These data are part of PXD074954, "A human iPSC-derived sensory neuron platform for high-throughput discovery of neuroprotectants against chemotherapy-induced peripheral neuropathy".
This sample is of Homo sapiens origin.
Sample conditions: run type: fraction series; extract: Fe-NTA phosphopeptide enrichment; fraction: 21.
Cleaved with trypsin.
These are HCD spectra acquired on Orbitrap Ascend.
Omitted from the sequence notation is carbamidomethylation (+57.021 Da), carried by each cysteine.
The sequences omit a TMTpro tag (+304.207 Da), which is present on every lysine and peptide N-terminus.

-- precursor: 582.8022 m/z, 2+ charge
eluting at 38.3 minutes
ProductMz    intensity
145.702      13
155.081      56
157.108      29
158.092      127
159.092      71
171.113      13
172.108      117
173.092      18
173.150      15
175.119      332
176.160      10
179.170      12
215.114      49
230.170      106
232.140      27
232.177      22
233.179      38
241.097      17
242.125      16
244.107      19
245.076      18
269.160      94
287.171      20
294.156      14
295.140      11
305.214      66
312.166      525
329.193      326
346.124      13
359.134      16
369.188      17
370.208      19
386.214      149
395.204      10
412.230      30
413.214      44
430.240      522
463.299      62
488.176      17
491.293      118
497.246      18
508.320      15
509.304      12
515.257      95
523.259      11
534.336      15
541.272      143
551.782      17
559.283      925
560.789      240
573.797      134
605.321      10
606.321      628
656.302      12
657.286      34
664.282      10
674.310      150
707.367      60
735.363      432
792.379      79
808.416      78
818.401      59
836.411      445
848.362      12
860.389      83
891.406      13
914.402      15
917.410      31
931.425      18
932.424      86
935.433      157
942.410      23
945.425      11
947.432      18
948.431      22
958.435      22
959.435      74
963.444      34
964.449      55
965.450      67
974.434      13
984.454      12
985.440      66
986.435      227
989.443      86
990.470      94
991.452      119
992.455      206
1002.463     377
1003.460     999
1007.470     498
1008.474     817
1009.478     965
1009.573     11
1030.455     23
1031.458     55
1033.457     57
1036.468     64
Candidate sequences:
- WDETPGR (confidence 99%)
Mods: only the fixed ones
Elemental formula: C45[13C]7H78N12[15N]2O16
Theoretical neutral mass: 1163.5896 Da
Mass error: +0.2 ppm
Matched intensity: 45%
Cleavages seen: 6 of 6
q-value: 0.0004
From protein: Splicing factor 3B subunit 1 (SF3B1, O75533)
Location: 232-238
Taxon: Homo sapiens
Observed mass: 1163.590 Da
Residues whose order the peaks leave open: none
Matched peaks:
  155.081 internal PG
  157.108 y1-H2O
  158.092 y1-NH3
  159.092 imm W
  175.119 y1
  215.114 y2-NH3
  232.140 y2
  245.076 internal DE
  305.214 whole tag
  312.166 y3-NH3
  329.193 y3
  346.124 internal DET
  412.230 y4-H2O
  413.214 y4-NH3
  430.240 y4
  463.299 a1
  491.293 b1
  541.272 y5-H2O
  559.283 y5
  573.797 precursor-H2O²⁺
  606.321 b2
  656.302 y6-H2O
  657.286 y6-NH3
  674.310 y6
  707.367 a3
  735.363 b3
  808.416 a4
  818.401 b4-H2O
  836.411 b4